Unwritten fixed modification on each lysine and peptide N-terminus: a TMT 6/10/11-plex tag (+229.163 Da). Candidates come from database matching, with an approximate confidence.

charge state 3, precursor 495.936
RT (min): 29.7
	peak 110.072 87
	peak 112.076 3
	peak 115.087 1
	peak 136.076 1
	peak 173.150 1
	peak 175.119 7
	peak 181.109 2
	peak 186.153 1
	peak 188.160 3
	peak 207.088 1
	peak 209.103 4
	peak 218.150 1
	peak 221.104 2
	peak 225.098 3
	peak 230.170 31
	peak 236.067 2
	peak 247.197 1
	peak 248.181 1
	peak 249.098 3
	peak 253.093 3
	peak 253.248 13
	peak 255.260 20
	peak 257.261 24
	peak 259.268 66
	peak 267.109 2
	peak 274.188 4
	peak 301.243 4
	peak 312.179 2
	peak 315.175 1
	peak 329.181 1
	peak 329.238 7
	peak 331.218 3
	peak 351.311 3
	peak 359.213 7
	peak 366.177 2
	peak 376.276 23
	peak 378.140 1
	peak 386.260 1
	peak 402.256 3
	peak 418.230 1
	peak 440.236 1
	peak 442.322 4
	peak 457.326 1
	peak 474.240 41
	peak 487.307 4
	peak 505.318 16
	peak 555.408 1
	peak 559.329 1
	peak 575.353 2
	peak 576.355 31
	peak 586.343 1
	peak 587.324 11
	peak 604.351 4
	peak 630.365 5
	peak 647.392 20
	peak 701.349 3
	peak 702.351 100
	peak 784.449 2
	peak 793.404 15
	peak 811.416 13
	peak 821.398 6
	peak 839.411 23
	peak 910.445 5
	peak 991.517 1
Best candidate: EDIN[Deamidated]HAAEK (secure)
Mods: deamidation on N4
Calculated monoisotopic mass: 1484.7877 Da
Cleavages seen: 8 of 8
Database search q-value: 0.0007
Order not fixed by the main ion series: none
Marked peaks: 110.072 (imm H), 181.109 (int(HA-CO)), 209.103 (int(HA)), 225.098 (int(N[Deamidated]H-CO)), 230.170 (tag ion), 253.093 (int(N[Deamidated]H)), 331.218 (a1), 359.213 (b1), 366.177 (int(IN[Deamidated]H)), 376.276 (y1), 474.240 (b2), 487.307 (y2-H2O), 505.318 (y2), 559.329 (a3), 576.355 (y3), 587.324 (b3), 630.365 (y4-NH3), 647.392 (y4), 702.351 (b4), 784.449 (y5), 811.416 (a5), 821.398 (b5-H2O), 839.411 (b5), 910.445 (b6)

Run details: Taxonomy: Lathyrus oleraceus subsp. oleraceus. Recorded for this sample: material: seed protein isolate. Proteins were proteolysed with trypsin. The mass spectrometer used for acquisition was Q Exactive.